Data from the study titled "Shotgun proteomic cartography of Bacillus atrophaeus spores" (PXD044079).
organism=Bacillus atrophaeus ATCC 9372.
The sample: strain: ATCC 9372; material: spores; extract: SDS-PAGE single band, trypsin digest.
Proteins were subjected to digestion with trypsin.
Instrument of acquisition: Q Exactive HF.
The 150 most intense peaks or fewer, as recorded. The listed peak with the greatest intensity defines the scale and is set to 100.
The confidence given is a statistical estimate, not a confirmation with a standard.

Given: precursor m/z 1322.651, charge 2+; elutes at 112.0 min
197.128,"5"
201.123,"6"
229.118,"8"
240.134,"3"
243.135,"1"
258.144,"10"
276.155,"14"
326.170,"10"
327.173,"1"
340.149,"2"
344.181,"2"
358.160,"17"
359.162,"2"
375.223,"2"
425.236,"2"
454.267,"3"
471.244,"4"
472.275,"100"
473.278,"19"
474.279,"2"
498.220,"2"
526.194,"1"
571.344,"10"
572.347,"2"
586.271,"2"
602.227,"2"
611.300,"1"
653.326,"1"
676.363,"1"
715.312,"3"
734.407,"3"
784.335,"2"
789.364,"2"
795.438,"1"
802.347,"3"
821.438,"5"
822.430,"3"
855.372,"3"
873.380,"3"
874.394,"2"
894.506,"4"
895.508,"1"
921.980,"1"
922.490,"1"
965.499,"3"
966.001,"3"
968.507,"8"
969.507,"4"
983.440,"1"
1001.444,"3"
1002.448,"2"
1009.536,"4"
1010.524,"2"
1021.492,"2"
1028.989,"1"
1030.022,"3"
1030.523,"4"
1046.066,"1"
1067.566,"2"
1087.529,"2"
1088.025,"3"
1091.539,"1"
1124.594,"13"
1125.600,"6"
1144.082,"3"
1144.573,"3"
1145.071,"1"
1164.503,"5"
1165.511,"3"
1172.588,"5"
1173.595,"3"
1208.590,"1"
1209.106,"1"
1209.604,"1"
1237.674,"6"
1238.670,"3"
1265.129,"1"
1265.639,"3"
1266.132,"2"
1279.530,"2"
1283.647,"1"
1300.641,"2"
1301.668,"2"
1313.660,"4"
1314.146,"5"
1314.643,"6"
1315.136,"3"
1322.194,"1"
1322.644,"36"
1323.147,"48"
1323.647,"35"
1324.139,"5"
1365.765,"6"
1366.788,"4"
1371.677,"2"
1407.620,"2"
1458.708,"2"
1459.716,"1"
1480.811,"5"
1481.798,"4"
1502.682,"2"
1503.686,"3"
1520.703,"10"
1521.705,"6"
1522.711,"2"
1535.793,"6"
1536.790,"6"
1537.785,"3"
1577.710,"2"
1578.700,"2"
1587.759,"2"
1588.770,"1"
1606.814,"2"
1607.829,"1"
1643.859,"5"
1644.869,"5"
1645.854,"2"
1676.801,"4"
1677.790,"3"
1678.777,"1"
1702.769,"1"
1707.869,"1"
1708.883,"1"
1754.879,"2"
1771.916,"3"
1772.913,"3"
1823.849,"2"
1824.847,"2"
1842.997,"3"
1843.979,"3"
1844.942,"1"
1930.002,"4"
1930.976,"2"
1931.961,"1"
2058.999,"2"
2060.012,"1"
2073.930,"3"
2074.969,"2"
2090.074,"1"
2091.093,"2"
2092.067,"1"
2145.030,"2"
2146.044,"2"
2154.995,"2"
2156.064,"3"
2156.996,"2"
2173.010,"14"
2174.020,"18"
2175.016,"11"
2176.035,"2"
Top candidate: DLEIDESAQYDKIGVFSYVPVEK (confidence 99%)
Mods: none
Elemental formula: C120H182N26O41
Monoisotopic mass: 2643.2956 Da
Explained intensity: 85%
Cleavages seen: 21 of 22
Protein's organism: Bacillus atrophaeus
Precursor neutral mass: 2643.287 Da
Order not shown by the fragments: E22-K23
Marked peaks:
  276.155 y2
  375.223 y3
  472.275 y4
  571.344 y5
  734.407 y6
  821.438 y7
  968.507 y8
  1067.566 y9
  1124.594 y10
  1237.674 y11
  1365.765 y12
  1480.811 y13
  1643.859 y14
  822.430 y14^2+
  1771.916 y15
  921.980 y16^2+
  1930.002 y17
  965.499 y17^2+
  2058.999 y18
  1030.022 y18^2+
  1087.529 y19^2+
  1144.082 y20^2+
  1208.590 y21^2+
  1265.129 y22^2+
  229.118 b2
  358.160 b3
  471.244 b4
  586.271 b5
  715.312 b6
  802.347 b7
  873.380 b8
  1001.444 b9
  1164.503 b10
  1279.530 b11
  1407.620 b12
  1520.703 b13
  1577.710 b14
  789.364 b14^2+
  1676.801 b15
  1823.849 b16
  2073.930 b18
  2173.010 b19
  258.144 y2-H2O
  454.267 y4-H2O
  1754.879 y15-NH3
  1021.492 y18-NH3^2+
  2156.064 y19-H2O
  2156.996 y19-NH3
  340.149 b3-H2O
  784.335 b7-H2O
  855.372 b8-H2O
  983.440 b9-H2O
  1502.682 b13-H2O
  1503.686 b13-NH3
  2154.995 b19-H2O
  201.123 a2
  2145.030 a19
  1313.660 precursor-H2O^2+
  1314.146 precursor-NH3^2+
  1322.644 precursor^2+
  197.128 internal VP
  243.135 internal LE
  326.170 internal PVE
  425.236 internal VPVE
  327.173 internal PVE iso1
  359.162 b3 iso1
  473.278 y4 iso1
  474.279 y4 iso2
  572.347 y5 iso1
  922.490 y16^2+ iso1
  966.001 y17^2+ iso1
  969.507 y8 iso1
  1002.448 b9 iso1
  1030.523 y18^2+ iso1
  1088.025 y19^2+ iso1
  1125.600 y10 iso1
  1144.573 y20^2+ iso1
  1145.071 y20^2+ iso2
  1165.511 b10 iso1
  1238.670 y11 iso1
  1265.639 y22^2+ iso1
  1266.132 y22^2+ iso2
  1314.643 precursor-NH3^2+ iso1
  1315.136 precursor-NH3^2+ iso2
  1323.147 precursor^2+ iso1
  1323.647 precursor^2+ iso2
  1324.139 precursor^2+ iso3
  1521.705 b13 iso1
  1522.711 b13 iso2
  1644.869 y14 iso1
  1677.790 b15 iso1
  1772.913 y15 iso1
  1824.847 b16 iso1
  2060.012 y18 iso1
  2146.044 a19 iso1
  2174.020 b19 iso1
  2175.016 b19 iso2
  2176.035 b19 iso3